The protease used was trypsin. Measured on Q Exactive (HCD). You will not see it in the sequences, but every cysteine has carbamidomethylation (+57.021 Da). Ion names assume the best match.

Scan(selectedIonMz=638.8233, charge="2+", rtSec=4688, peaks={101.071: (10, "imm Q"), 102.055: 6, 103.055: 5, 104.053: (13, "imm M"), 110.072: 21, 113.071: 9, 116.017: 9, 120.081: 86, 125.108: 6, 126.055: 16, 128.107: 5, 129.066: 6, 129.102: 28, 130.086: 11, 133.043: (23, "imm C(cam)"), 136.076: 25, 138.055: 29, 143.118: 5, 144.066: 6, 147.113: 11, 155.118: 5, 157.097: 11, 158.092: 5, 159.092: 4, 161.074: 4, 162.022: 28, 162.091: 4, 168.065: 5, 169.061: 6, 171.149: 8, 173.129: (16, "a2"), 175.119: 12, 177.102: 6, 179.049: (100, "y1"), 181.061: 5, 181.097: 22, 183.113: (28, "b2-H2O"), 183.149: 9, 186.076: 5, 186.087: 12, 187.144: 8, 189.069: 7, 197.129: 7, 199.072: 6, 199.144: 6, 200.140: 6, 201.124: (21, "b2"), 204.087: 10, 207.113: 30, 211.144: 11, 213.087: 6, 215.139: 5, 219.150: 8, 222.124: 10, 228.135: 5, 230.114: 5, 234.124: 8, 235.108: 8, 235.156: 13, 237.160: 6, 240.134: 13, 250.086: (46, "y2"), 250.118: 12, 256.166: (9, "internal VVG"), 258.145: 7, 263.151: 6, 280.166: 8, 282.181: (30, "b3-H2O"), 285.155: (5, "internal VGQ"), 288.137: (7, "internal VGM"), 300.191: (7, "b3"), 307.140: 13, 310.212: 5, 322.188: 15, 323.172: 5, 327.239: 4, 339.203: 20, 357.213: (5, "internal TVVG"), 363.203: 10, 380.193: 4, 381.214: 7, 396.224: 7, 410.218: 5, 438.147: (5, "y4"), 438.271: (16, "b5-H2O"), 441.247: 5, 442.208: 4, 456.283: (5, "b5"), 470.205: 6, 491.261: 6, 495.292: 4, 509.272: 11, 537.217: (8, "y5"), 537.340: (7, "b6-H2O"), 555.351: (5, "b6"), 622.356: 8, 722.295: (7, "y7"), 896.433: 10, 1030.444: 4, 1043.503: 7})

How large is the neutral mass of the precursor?
M = (m/z − 1.00728) × 2 = 1275.632 Da.

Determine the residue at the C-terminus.
C, that is, cysteine.

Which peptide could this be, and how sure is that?
VTVVGVGQVGMAC
Confidence: near certain, 99%
Runners-up: none in contention